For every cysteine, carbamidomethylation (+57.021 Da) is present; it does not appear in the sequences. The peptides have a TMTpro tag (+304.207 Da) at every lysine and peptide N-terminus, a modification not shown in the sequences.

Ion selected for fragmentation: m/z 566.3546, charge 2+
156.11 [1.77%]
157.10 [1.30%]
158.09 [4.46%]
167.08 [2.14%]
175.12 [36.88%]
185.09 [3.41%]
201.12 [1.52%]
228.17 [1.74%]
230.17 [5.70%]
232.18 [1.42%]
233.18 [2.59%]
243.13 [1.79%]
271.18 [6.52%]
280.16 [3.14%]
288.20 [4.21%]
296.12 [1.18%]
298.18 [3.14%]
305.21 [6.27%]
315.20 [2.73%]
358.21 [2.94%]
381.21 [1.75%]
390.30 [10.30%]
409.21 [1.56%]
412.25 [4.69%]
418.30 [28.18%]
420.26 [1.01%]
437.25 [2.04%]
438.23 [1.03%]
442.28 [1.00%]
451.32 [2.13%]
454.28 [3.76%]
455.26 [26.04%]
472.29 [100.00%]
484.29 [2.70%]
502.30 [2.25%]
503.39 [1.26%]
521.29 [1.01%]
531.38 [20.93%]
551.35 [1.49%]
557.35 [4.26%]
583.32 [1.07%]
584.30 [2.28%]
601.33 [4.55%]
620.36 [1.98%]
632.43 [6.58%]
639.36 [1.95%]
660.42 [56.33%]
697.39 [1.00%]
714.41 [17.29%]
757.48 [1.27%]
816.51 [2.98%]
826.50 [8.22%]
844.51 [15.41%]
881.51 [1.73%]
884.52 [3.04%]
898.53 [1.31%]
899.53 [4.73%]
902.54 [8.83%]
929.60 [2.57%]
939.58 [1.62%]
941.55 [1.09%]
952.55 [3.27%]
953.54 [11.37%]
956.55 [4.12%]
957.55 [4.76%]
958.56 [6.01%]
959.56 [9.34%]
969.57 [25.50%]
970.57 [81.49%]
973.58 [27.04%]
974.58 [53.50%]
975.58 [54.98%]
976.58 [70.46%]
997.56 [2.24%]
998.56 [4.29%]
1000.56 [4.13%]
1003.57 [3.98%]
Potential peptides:
- IIEPSLR (confidence 0.99)
Modified residues: only the fixed ones
Precursor mass error: -3.3 ppm
Cleavages seen: 6 of 6
Precursor neutral mass: 1130.695 Da
Order not shown by the fragments: none
Fragment annotation:
internal PS-CO 157.10
y1-NH3 158.09
internal PS-H2O 167.08
y1 175.12
internal PS 185.09
internal SL 201.12
internal IE 243.13
y2-NH3 271.18
internal PSL-H2O 280.16
y2 288.20
internal PSL 298.18
tag ion 305.21
y3-NH3 358.21
a1 390.30
b1 418.30
y4-H2O 454.28
y4-NH3 455.26
y4 472.29
a2 503.39
b2 531.38
precursor-H2O^2 557.35
y5-H2O 583.32
y5-NH3 584.30
y5 601.33
a3 632.43
b3 660.42
y6-NH3 697.39
y6 714.41
b4 757.48
a5 816.51
b5-H2O 826.50
b5 844.51
b6-H2O 939.58

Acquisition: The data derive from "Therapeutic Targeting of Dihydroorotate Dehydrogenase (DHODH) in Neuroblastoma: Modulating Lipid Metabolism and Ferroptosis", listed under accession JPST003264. The sample originates from Homo sapiens. Recorded for this sample: strain: SK-N-BE(2)C; material: cells; medium: DMEM with 10% fetal bovine serum; mixed conditions: Regorafenib vs DMSO vehicle, DHODH shRNA knockdown vs LacZ control; fraction: fraction 7. The sample was digested using trypsin. MS instrument: Orbitrap Fusion Lumos | fragmentation: HCD.